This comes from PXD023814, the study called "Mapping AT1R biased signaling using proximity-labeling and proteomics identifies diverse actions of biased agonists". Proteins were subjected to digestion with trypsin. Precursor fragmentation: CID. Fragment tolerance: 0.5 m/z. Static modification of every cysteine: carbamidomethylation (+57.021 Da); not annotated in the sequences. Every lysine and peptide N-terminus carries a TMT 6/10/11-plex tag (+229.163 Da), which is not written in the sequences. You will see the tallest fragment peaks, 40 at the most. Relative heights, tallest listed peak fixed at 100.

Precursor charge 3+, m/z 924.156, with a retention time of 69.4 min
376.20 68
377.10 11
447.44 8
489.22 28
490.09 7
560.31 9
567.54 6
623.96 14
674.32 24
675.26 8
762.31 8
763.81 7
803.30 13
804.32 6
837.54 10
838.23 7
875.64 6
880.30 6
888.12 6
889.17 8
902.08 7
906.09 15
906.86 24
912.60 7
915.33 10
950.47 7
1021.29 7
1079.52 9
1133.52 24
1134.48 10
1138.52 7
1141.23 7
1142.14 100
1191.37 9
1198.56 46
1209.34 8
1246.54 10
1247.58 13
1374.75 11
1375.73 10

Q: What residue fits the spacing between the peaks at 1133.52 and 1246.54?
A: A residue mass of 113.08, that of leucine or isoleucine (L/I), matches the observed gap of 113.02.

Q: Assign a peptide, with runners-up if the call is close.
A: LQQYEEIIQSTEEFENALK (0.99)

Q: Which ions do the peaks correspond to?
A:
m/z 376.20: y1 +K
m/z 489.22: y2 +L
m/z 560.31: y3 +A
m/z 674.32: y4 +N
m/z 803.30: y5 +E
m/z 950.47: y6 +F
m/z 1079.52: y7 +E
m/z 762.31: b4
m/z 1133.52: b7 +EEI
m/z 1246.54: b8 +I
m/z 623.96: b8 2+
m/z 1374.75: b9 +Q
m/z 1198.56: b18 2+
m/z 837.54: b12-H2O 2+
m/z 902.08: b13-H2O 2+
m/z 377.10: y1 iso1
m/z 490.09: y2 iso1
m/z 675.26: y4 iso1
m/z 804.32: y5 iso1
m/z 1134.48: b7 iso1
m/z 1375.73: b9 iso1

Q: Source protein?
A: Centromere/kinetochore protein zw10 homolog (ZW10, O43264), residues 358 to 376.